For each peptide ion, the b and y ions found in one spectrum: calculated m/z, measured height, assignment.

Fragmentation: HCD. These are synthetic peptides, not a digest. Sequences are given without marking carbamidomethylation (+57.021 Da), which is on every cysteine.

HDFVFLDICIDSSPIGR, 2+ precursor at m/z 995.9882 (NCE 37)
{253.093, 999} (b2); {616.341, 679} (y6); {400.162, 480} (b3); {1117.567, 380} (y10); {1492.746, 320} (y13); {1232.594, 250} (y11); {499.230, 200} (b4); {1004.483, 190} (y9);
{1345.678, 190} (y12); {1591.815, 150} (y14); {175.119, 140} (y1); {646.298, 140} (b5); {1738.883, 130} (y15); {442.277, 120} (y4); {731.368, 90} (y7); {529.309, 50} (y5);
{874.409, 50} (b7); {844.452, 40} (y8); {232.140, 30} (y2)

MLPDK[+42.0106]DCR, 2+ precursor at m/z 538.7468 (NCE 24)
{416.685, 999} (y6 2+); {832.362, 420} (y6); {245.132, 120} (b2); {335.150, 50} (y2); {473.227, 30} (y7 2+); {620.282, 20} (y4); {735.309, 20} (y5)

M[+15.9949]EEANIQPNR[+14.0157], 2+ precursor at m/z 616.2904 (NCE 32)
{400.230, 999} (y3); {528.289, 490} (y4); {277.085, 420} (b2); {406.128, 380} (b3); {826.453, 340} (y7); {755.416, 290} (y6); {641.373, 230} (y5); {955.496, 180} (y8);
{189.135, 120} (y1); {477.165, 110} (b4); {591.208, 100} (b5); {704.292, 70} (b6); {303.178, 30} (y2)

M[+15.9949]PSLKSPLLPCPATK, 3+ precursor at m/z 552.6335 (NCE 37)
{416.250, 999} (y4); {673.334, 879} (y6); {337.171, 240} (y6 2+); {576.281, 200} (y5); {147.113, 180} (y1); {248.160, 140} (y2); {245.095, 120} (b2); {786.418, 120} (y7);
{870.475, 120} (b8); {379.199, 110} (b7 2+); {660.339, 100} (b6); {319.198, 60} (y3); {435.741, 50} (b8 2+); {573.307, 50} (b5); {996.555, 50} (y9); {332.127, 20} (b3);
{445.212, 20} (b4)

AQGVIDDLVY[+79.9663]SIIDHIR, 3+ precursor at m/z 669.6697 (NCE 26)
{904.453, 999} (y15 2+); {826.408, 480} (y13 2+); {769.866, 240} (y12 2+); {200.103, 230} (b2); {1096.519, 120} (y8); {875.942, 100} (y14 2+); {257.124, 90} (b3); {712.353, 80} (y11 2+);
{540.289, 60} (y4); {653.373, 60} (y5); {853.489, 60} (y7); {356.193, 50} (b4); {598.297, 50} (y9 2+); {1195.587, 50} (y9); {425.262, 30} (y3); {654.839, 30} (y10 2+);
{175.119, 20} (y1); {548.763, 20} (y8 2+); {1538.725, 20} (y12); {766.457, 10} (y6)

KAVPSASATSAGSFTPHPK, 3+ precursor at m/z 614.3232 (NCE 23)
{870.447, 999} (y8); {771.881, 764} (y16 2+); {813.446, 490} (b9); {799.402, 372} (b17 2+); {299.208, 353} (b3); {478.277, 353} (y4); {726.393, 353} (y6); {579.325, 333} (y5);
{856.934, 294} (y18 2+); {244.166, 274} (y2); {514.762, 274} (y10 2+); {941.484, 274} (y9); {1028.537, 255} (b12); {435.727, 235} (y8 2+); {900.479, 235} (b10); {407.216, 215} (y7 2+);
{471.246, 196} (y9 2+); {712.399, 196} (b8); {821.415, 176} (y17 2+); {486.261, 118} (b11 2+); {565.285, 118} (y11 2+); {682.346, 118} (b15 2+); {971.516, 118} (b11); {558.288, 98} (b13 2+);
{363.700, 78} (y6 2+); {641.362, 78} (b7); {847.928, 59} (b18 2+); {1115.569, 59} (b13); {356.703, 39} (b8 2+); {381.224, 39} (y3); {450.743, 39} (b10 2+); {631.822, 39} (b14 2+);
{1129.564, 39} (y11); {200.139, 20} (b2); {554.330, 20} (b6); {600.804, 20} (y12 2+); {723.355, 20} (y15 2+)

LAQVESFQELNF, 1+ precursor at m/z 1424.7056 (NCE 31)
{313.187, 999} (b3); {541.298, 450} (b5); {628.330, 410} (b6); {1032.500, 360} (b9); {412.255, 340} (b4); {775.398, 250} (b7); {903.457, 240} (b8); {185.128, 160} (b2)

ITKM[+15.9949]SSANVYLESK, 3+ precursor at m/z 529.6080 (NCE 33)
{639.335, 999} (y5); {476.271, 909} (y4); {234.145, 659} (y2); {738.403, 300} (y6); {147.113, 260} (y1); {737.366, 230} (y13 2+); {363.187, 220} (y3); {849.413, 200} (b8);
{852.446, 170} (y7); {215.139, 150} (b2); {425.210, 110} (b8 2+); {735.371, 110} (b7); {686.842, 100} (y12 2+); {664.333, 80} (b6); {1244.583, 70} (y11); {923.483, 60} (y8);
{320.171, 50} (y5 2+); {474.745, 50} (b9 2+); {1097.547, 50} (y10); {577.301, 40} (b5); {948.482, 40} (b9); {368.189, 30} (b7 2+); {462.245, 30} (y8 2+)

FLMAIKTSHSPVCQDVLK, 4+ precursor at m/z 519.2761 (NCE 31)
{147.113, 999} (y1); {762.381, 807} (y6); {261.160, 739} (b2); {260.197, 698} (y2); {479.755, 561} (y8 2+); {605.315, 520} (y16 3+); {958.503, 452} (y8); {643.330, 370} (b17 3+);
{656.858, 342} (b12 2+); {749.888, 329} (y13 2+); {841.948, 301} (y15 2+); {602.351, 287} (y5); {523.271, 274} (y9 2+); {685.840, 274} (y12 2+); {359.265, 233} (y3); {861.450, 233} (y7);
{474.292, 123} (y4); {635.316, 110} (y11 2+); {643.010, 110} (y17 3+); {858.416, 96} (b15 2+); {431.229, 82} (y7 2+); {463.237, 82} (b4); {500.261, 82} (y13 3+); {558.797, 82} (b10 2+)

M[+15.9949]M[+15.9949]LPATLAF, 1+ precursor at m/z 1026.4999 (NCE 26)
{619.345, 999} (y6); {790.384, 519} (b7); {408.162, 450} (b3); {861.421, 370} (b8); {295.078, 280} (b2); {677.300, 220} (b6); {576.252, 210} (b5); {732.429, 180} (y7);
{505.215, 30} (b4)

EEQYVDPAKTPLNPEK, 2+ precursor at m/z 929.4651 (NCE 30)
{1094.620, 999} (y10); {373.208, 869} (y3); {1209.647, 490} (y11); {387.151, 470} (b3); {697.388, 410} (y6); {550.214, 330} (b4); {1308.716, 220} (y12); {798.436, 200} (y7);
{1485.722, 200} (b13); {800.422, 160} (y14 2+); {487.251, 150} (y4); {649.283, 140} (b5); {547.814, 130} (y10 2+); {736.393, 130} (y13 2+); {1161.542, 130} (b10); {764.310, 110} (b6);
{147.113, 90} (y1); {926.531, 80} (y8); {1471.779, 80} (y13); {259.092, 60} (b2); {1371.679, 60} (b12); {864.944, 50} (y15 2+); {997.568, 50} (y9); {276.155, 40} (y2);
{605.327, 40} (y11 2+); {654.862, 40} (y12 2+); {932.400, 20} (b8); {1060.495, 20} (b9); {856.412, 10} (b15 2+)

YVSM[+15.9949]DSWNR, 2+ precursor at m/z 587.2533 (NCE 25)
{911.368, 999} (y7); {263.139, 320} (b2); {456.187, 300} (y7 2+); {677.300, 130} (y5); {562.273, 70} (y4); {824.336, 70} (y6); {505.722, 60} (y8 2+); {1010.436, 50} (y8);
{350.171, 40} (b3); {475.241, 40} (y3); {289.162, 30} (y2); {175.119, 20} (y1); {412.671, 20} (y6 2+); {497.206, 20} (b4); {612.233, 20} (b5)

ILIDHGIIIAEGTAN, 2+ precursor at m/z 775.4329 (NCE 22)
{988.619, 999} (b9); {562.247, 928} (y6); {204.098, 728} (y2); {673.888, 642} (b13 2+); {491.210, 628} (y5); {1059.656, 628} (b10); {362.167, 599} (y4); {875.535, 571} (b8);
{1188.699, 542} (b11); {762.451, 442} (b7); {675.331, 357} (y7); {623.364, 342} (b12 2+); {133.061, 328} (y1); {594.853, 314} (b11 2+); {709.406, 271} (b14 2+); {1346.768, 271} (b13);
{305.146, 185} (y3); {1245.720, 171} (b12); {788.415, 143} (y8); {227.175, 114} (b2); {530.332, 114} (b10 2+); {1417.805, 71} (b14); {649.367, 57} (b6); {662.349, 57} (y13 2+);
{494.813, 43} (b9 2+); {592.345, 43} (b5); {340.259, 29} (b3); {1210.606, 29} (y12); {1323.690, 29} (y13)

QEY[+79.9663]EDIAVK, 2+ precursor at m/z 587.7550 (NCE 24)
{317.218, 999} (y3); {147.113, 579} (y1); {917.402, 430} (y7); {246.181, 350} (y2); {430.302, 310} (y4); {545.329, 260} (y5); {674.372, 200} (y6); {258.108, 100} (b2);
{523.726, 60} (y8 2+); {1046.444, 60} (y8); {745.208, 50} (b5); {929.329, 50} (b7); {1028.397, 50} (b8); {858.292, 40} (b6); {459.204, 30} (y7 2+); {501.138, 20} (b3)